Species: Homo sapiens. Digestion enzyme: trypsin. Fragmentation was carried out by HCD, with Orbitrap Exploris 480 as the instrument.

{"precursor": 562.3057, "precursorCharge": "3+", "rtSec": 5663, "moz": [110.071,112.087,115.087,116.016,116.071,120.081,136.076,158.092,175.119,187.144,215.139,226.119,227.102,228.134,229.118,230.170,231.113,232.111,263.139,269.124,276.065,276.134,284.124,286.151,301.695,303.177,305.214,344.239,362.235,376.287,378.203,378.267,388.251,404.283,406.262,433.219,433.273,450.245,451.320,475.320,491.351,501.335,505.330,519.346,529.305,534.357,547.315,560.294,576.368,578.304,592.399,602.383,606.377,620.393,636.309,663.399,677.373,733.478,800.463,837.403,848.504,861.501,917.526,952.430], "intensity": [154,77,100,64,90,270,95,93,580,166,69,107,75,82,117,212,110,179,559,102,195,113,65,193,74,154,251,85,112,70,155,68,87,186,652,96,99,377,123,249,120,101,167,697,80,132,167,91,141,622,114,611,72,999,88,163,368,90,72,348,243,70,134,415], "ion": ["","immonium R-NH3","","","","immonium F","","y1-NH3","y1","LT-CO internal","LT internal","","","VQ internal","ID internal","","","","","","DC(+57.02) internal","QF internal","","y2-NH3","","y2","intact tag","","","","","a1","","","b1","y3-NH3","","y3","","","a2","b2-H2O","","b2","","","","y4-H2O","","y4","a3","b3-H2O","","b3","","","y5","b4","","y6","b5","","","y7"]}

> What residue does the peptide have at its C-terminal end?
Arginine (R).

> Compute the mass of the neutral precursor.
Result 1683.895 Da; calc: (m/z − 1.00728) × 3.

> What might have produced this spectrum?
(+304.21)-TLTIDC(+57.02)VQFQR
Chance of being right: 99%
Not ruled out: -

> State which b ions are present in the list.
b1, b2, b3, b4 and b5.